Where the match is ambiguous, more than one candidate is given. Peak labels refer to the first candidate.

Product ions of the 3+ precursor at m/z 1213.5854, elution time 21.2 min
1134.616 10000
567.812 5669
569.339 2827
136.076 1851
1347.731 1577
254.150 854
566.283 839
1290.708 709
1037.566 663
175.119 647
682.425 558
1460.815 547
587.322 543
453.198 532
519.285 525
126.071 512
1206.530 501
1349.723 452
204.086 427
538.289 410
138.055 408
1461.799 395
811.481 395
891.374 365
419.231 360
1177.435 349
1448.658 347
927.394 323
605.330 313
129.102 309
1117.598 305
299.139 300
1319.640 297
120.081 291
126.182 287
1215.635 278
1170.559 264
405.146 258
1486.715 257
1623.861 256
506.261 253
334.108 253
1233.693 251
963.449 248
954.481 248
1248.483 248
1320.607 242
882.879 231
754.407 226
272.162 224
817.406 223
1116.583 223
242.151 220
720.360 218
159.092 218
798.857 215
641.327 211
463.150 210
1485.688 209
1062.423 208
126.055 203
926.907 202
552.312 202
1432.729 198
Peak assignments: 175.119 -> y1, 569.339 -> y5, 682.425 -> y6, 1037.566 -> y9, 519.285 -> y9++, 1134.616 -> y10, 567.812 -> y10++, 1233.693 -> y11, 1290.708 -> y12, 1347.731 -> y13, 1460.815 -> y14, 1623.861 -> y15, 272.162 -> b3, 419.231 -> b4, 506.261 -> b5, 605.330 -> b6, 720.360 -> b7, 963.449 -> b9, 1206.530 -> b11, 1448.658 -> b13, 552.312 -> y5-NH3, 1117.598 -> y10-NH3, 254.150 -> b3-H2O, 587.322 -> b6-H2O, 334.108 -> internal M[Oxidation]AD, 405.146 -> internal M[Oxidation]ADA, 453.198 -> internal PPEE, 463.150 -> internal EM[Oxidation]AD, 566.283 -> internal PPEEL, 120.081 -> Imm-F, 136.076 -> Imm-Y
Assignment: ATVFSVDQDNELEM[Oxidation]ADAYYLGGVPPEELPPSLR 99%
PTMs: oxidation on M14
Intensity explained: 77%
Bond coverage: 18 of 32
Order not fixed by the main ion series: A1-V3, Q8-D9, N10-E11, L12-E13, M14-Y18, P25-E27, P29-L32

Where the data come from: Sample conditions: strain: H9c2. The peptides come from proteins digested with trypsin. Note that fragmentation was by HCD.